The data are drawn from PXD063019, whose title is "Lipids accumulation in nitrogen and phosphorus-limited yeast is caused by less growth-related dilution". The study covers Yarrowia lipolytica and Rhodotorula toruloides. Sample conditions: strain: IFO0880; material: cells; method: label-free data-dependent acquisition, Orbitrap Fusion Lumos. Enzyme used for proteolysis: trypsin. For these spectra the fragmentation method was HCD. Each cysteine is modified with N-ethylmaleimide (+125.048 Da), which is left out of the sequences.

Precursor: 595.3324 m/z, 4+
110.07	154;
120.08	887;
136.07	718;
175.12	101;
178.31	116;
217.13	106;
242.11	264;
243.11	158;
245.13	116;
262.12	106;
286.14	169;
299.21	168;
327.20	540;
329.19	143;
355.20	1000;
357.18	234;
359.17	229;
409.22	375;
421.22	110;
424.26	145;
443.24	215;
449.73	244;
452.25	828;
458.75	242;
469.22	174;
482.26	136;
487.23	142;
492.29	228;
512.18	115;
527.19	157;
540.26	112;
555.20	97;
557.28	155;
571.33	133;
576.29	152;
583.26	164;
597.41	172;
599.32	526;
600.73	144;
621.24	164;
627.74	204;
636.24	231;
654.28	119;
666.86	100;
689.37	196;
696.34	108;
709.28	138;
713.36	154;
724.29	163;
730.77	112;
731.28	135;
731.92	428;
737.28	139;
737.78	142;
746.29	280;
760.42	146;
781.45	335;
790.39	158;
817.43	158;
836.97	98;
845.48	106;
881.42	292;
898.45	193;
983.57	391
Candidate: TSHHLLQVLQTHPGMTPILVR, probability 0.90
Modifications: none
Elemental formula: C106H176N32O28S
Precursor mass error: -2.0 ppm
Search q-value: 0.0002
Precursor neutral mass: 2377.300 Da
Residues the ladder does not order: T1-L5, L9-H12, P13-T16, P17-V20
What each peak is: 110.07 = imm(H) | 175.12 = y1+ | 299.21 = y5++ | 409.22 = b7++ | 443.24 = internal-MTPI | 458.75 = b8++ | 492.29 = y9++ | 576.29 = b5+ | 597.41 = y5+ | 666.86 = y12-NH3++ | 689.37 = b6+ | 731.92 = y13++ | 781.45 = y14++ | 817.43 = b7+ | 836.97 = y15-NH3++ | 845.48 = y15++ | 983.57 = y9+